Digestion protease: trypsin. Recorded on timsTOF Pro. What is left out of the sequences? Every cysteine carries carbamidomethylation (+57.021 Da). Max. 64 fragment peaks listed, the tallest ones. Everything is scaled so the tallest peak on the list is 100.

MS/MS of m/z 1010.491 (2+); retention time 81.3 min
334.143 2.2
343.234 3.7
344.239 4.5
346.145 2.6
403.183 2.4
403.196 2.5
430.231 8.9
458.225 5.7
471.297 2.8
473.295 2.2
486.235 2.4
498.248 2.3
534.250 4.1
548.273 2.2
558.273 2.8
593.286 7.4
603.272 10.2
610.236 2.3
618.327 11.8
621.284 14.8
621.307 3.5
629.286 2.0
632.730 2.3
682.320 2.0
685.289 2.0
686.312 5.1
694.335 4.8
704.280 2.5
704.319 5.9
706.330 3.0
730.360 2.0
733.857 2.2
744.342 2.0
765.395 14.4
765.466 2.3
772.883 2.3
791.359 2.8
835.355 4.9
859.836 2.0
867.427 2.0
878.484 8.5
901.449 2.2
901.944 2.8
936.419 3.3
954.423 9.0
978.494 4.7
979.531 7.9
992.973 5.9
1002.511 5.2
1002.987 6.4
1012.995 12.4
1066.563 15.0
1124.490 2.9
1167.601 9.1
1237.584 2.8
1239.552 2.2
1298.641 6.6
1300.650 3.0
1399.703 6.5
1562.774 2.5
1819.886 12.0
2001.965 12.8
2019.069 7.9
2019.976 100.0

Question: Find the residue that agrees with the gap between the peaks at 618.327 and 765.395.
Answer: Difference 147.068, in line with phenylalanine (F) (residue mass 147.068).

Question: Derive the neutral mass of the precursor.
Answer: A neutral mass of 2018.967 Da follows from (m/z − 1.00728) × 2.

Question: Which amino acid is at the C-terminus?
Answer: Lysine, K.

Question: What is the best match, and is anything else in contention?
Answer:
1. EASGLYTMTSTLFM(ox)QPVK 99%

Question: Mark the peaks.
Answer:
internal TMT	334.143
y3	343.234
a5	430.231
b5	458.225
y4	471.297
b6-H2O	603.272
y5	618.327
b6	621.284
b7-H2O	704.319
y6	765.395
y13-H2O^2	772.883
b8-H2O	835.355
y7	878.484
y16-H2O^2	901.449
y16-NH3^2	901.944
b9-H2O	936.419
b9	954.423
p-CH4SO^2	978.494
y8	979.531
y9	1066.563
b11-H2O	1124.490
y10	1167.601
b12-H2O	1237.584
y11	1298.641
y12	1399.703
y13	1562.774
y16	1819.886
p	2019.976

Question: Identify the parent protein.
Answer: Basal cell adhesion molecule isoform X1 (bcam, A0A6P6R5Z5, Carassius auratus), residues 204 to 221 (other genes whose proteins hold it: 3).